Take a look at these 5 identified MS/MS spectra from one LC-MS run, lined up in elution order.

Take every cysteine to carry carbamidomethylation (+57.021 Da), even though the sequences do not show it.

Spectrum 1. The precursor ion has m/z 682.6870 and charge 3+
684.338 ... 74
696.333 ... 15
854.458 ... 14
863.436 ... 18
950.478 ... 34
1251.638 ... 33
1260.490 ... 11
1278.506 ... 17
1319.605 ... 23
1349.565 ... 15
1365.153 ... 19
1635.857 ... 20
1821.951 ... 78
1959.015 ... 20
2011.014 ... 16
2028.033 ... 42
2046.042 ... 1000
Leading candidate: SHDALTAVTSLSVDKTSGEK
Reliability: 90%
Matched intensity: 84%; Backbone bonds with an ion: 7 of 19; Source protein: Large ribosomal subunit protein bL32 (rpmF, P0A7N5)
Annotation:
- y8+, 863.44
- y9+, 950.48
- y12+, 1251.64
- y16+, 1635.86
- y18+, 1821.95
- y19+, 1959.02
- b7+, 696.33
- prec+, 2046.04

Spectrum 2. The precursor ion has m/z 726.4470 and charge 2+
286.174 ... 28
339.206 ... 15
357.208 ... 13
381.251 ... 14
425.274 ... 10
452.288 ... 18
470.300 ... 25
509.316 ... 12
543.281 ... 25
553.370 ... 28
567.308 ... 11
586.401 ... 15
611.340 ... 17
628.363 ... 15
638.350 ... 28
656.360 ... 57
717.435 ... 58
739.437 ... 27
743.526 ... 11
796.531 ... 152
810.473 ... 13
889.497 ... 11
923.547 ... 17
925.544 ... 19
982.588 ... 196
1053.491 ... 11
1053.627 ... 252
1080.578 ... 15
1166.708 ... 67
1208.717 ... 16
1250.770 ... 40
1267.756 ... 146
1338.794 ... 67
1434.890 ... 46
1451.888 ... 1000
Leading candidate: IATLAGEPLTLKPK
Reliability: 99%
Matched intensity: 47%; Backbone bonds with an ion: 7 of 13; Source protein: Transcriptional regulatory protein QseB (qseB, Q8XBS3)
Annotation:
- y7+, 796.53
- y9+, 982.59
- y10+, 1053.63
- y11+, 1166.71
- y12+, 1267.76
- y13+, 1338.79
- b3+, 286.17
- b5+, 470.30
- b7+, 656.36
- b12+, 1208.72
- b4-H2O+, 381.25
- b5-H2O+, 452.29
- b7-H2O+, 638.35
- a7+, 628.36
- prec-H2O++, 717.44
- int. PLTL, 425.27
- int. PLTLK, 553.37

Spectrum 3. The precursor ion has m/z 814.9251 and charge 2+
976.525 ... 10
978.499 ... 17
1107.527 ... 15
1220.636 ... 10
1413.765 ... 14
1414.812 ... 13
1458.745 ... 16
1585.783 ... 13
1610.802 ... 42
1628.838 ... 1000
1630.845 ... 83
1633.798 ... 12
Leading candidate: GIHTLEHLFAGFMR
Reliability: 90%
Matched intensity: 85%; Backbone bonds with an ion: 4 of 13; Source protein: S-ribosylhomocysteine lyase (luxS, Q8X902)
Annotation:
- y8+, 978.50
- y9+, 1107.53
- y10+, 1220.64
- y12+, 1458.75
- prec+, 1628.84

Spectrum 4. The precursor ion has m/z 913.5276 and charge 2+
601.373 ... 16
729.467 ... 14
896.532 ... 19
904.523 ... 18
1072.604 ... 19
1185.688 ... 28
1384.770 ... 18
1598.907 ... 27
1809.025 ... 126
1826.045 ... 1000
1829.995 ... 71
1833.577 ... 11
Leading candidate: QVTIAQLEDVKPLLMK
Reliability: 90%
Matched intensity: 82%; Backbone bonds with an ion: 5 of 15; Source protein: High-affinity zinc uptake system protein ZnuA (znuA, P39172)
Annotation:
- y5+, 601.37
- y6+, 729.47
- y9+, 1072.60
- y10+, 1185.69
- y14+, 1598.91
- prec-H2O++, 904.52
- prec+, 1826.05

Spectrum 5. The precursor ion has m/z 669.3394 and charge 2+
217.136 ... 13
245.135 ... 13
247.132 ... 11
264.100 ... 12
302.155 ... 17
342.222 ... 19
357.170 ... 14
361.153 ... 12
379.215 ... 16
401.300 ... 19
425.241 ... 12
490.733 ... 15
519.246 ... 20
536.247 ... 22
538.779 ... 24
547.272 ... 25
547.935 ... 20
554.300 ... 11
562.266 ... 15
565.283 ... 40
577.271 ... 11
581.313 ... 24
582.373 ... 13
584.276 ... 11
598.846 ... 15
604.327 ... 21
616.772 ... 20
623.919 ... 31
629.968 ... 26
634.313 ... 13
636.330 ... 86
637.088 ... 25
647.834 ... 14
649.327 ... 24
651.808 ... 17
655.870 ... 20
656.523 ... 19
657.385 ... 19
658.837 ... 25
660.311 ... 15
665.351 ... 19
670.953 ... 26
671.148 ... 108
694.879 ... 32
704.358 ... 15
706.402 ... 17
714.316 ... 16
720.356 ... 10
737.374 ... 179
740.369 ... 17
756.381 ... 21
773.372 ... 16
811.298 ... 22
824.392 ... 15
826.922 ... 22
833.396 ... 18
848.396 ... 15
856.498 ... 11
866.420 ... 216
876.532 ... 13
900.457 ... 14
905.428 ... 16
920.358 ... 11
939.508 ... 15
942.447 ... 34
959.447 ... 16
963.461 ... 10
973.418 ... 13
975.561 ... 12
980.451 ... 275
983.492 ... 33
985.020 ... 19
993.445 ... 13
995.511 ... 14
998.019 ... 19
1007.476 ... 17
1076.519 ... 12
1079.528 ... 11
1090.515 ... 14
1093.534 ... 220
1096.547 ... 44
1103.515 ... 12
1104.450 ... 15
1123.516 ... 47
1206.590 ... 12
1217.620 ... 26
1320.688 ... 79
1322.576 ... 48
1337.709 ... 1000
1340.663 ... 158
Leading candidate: MILNETAWFGR
Reliability: 99%
Matched intensity: 32%; Backbone bonds with an ion: 7 of 10; Source protein: Lactaldehyde reductase (fucO, P0A9S2)
Annotation:
- y3+, 379.22
- y4+, 565.28
- y5+, 636.33
- y6+, 737.37
- y7+, 866.42
- y8+, 980.45
- y8++, 490.73
- y9+, 1093.53
- y9++, 547.27
- b2+, 245.14
- b7+, 773.37
- b8+, 959.45
- y6-NH3+, 720.36
- y7-H2O+, 848.40
- y9-NH3+, 1076.52
- b5-NH3+, 584.28
- b8-NH3+, 942.45
- a2+, 217.14

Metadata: The sample is from Escherichia coli. The study examines whether an unusual prolyl-tRNA synthetase isoform (ProRSx) and its tRNA (tRNAProA), found mainly in plant-pathogenic Streptomyces, let cells read GCU alanine codons as proline. A GFP-mCherry reporter protein was purified from Escherichia coli and analysed by mass spectrometry to detect Ala→Pro substitutions. The sample: material: affinity-purified GFP-mCherry reporter protein; extract: trypsin and chymotrypsin digest. The protease used was trypsin. Instrument | timsTOF Pro.